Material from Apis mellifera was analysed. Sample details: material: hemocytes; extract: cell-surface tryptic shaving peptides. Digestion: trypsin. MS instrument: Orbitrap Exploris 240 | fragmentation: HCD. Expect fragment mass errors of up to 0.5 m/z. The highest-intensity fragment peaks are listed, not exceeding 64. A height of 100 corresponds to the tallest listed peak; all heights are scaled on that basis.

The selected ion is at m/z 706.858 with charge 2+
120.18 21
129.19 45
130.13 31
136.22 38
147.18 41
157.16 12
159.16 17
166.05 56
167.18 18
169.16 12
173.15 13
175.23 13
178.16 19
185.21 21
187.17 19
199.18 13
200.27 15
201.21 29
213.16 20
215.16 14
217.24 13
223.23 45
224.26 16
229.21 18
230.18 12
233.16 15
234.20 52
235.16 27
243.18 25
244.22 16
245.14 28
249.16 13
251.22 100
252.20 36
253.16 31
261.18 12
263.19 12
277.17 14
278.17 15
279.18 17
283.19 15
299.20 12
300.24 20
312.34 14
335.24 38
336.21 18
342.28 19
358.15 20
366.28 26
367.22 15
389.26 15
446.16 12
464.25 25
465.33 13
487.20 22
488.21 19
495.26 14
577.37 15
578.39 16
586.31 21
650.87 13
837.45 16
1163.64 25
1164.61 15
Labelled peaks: y1-H2O at 129.19, y1 at 147.18, a2 at 223.23, b2-H2O at 233.16, b2 at 251.22, y2-NH3 at 261.18, y2 at 278.17, y3 at 335.24, b3 at 366.28, y4 at 464.25, b4 at 495.26, y5 at 577.37
Possible sequences: {"LHDELEVIEGMK": "high, 99%"}
Chemical formula: C61H101N15O21S; Theoretical neutral mass: 1411.7017 Da; Cleavages seen: 8 of 11; Taxon: Apis mellifera; Peptide ends: one end was not made by the enzyme